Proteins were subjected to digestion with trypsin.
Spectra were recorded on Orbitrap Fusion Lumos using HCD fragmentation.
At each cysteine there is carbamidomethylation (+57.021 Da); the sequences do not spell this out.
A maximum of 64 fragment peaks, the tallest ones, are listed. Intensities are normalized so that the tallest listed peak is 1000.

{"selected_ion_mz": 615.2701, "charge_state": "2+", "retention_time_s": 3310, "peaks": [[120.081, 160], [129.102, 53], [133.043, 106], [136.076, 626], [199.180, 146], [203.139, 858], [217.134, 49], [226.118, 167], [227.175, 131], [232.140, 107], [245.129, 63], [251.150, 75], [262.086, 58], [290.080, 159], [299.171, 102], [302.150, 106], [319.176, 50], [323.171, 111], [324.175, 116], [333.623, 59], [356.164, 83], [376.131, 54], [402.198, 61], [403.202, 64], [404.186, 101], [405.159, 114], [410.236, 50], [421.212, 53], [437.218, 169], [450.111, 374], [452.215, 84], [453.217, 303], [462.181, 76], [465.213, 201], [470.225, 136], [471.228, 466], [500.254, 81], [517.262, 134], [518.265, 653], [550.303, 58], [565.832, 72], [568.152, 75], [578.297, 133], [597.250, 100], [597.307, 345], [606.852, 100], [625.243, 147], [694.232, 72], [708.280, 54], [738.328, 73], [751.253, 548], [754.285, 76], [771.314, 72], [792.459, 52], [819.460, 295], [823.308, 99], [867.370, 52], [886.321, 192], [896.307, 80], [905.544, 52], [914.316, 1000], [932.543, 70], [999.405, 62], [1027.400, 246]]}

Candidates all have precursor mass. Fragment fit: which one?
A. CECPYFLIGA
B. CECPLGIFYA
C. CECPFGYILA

Answer: C
Counting the matched b and y ions gives 2 for A, 2 for B and 7 for C.

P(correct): 99%
Identified fragments: [(120.081, "immonium F"), (133.043, "a1"), (136.076, "immonium Y"), (199.180, "internal IL-CO"), (203.139, "y2"), (217.134, "internal PF-CO"), (227.175, "internal IL"), (245.129, "internal PF"), (262.086, "a2"), (290.080, "b2"), (302.150, "internal PFG"), (405.159, "internal CPF"), (450.111, "b3"), (462.181, "internal CPFG"), (465.213, "internal PFGY"), (578.297, "internal PFGYI"), (694.232, "b5"), (751.253, "b6"), (886.321, "a7"), (896.307, "b7-H2O"), (914.316, "b7"), (999.405, "a8"), (1027.400, "b8")]